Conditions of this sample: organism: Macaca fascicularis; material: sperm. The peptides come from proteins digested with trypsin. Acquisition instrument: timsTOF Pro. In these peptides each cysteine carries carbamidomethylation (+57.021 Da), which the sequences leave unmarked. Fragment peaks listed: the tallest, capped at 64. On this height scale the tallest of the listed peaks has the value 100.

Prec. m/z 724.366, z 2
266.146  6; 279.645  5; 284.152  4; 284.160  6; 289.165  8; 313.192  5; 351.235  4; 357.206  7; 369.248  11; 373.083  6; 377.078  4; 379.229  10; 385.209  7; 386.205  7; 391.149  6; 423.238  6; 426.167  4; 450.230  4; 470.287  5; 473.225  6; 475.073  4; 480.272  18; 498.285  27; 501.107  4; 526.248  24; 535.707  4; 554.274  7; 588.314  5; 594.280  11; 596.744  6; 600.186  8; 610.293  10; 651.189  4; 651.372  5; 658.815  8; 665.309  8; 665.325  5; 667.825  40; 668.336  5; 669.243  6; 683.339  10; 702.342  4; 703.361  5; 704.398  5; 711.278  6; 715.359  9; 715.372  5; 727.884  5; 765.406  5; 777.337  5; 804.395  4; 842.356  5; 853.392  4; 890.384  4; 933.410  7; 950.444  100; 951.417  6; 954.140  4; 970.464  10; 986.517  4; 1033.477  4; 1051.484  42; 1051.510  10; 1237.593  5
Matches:
- LPSVTPSTAGSSSTR, probability 99%
Mods: none; Elemental formula: C59H102N18O24; Calculated monoisotopic mass: 1446.7314 Da; Matched intensity: 52%; Cleavages seen: 8 of 14; Cleavage: one end was not made by the enzyme; Order not fixed by the main ion series: S3-V4, S7-T8, G10-S11, S12-R15
Identified fragments:
266.146 → internal PSV-H2O
284.160 → internal PSV
379.229 → b4-H2O
450.230 → y4
480.272 → b5-H2O
498.285 → b5
526.248 → y11++
594.280 → y6
610.293 → y13-H2O++
658.815 → y14-H2O++
665.325 → y7
667.825 → y14++
715.372 → parent-H2O++
765.406 → b8-H2O
853.392 → y9
933.410 → y10-NH3
950.444 → y10
1033.477 → y11-H2O
1051.510 → y11
1237.593 → y13